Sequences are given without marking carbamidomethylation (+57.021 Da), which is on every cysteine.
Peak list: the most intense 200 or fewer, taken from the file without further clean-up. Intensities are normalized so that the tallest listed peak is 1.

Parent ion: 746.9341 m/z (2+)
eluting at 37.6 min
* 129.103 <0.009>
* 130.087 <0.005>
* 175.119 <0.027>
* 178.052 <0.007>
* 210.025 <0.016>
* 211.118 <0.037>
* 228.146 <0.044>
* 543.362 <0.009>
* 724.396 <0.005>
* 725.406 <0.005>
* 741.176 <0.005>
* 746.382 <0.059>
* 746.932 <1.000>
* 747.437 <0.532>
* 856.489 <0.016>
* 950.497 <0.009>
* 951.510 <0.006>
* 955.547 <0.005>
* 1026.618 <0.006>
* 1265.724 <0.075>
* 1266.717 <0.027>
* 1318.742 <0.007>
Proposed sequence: ARPAAAVSPELAALR
Estimated probability: 0.90
PTMs: none | Elemental formula: C65H113N21O19 | Monoisotopic mass: 1491.8522 Da | Mass error: +1.0 ppm | Intensity explained: 94% | Bonds covered: 5 of 14 | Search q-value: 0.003 | Protein match: Dihydrolipoamide acetyltransferase component of pyruvate dehydrogenase complex (RAM_11045, A0A9R0NU52) | Measured neutral mass: 1491.854 Da
Peak labels: 175.119 = y1; 211.118 = b2-17; 228.146 = b2; 543.362 = y5; 746.932 = prec^2; 747.437 = prec^2 M+1; 856.489 = y8; 950.497 = b10; 955.547 = y9; 1265.724 = y13; 1266.717 = y13 M+1; 1318.742 = b14

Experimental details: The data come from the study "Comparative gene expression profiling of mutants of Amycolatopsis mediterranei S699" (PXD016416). The specimen is from Amycolatopsis mediterranei S699. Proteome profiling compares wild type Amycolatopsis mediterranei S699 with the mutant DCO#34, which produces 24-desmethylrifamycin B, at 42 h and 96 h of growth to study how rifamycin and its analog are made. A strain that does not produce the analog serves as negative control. Sample conditions: material: cells. Enzyme: trypsin. Note that the instrument was Q Exactive.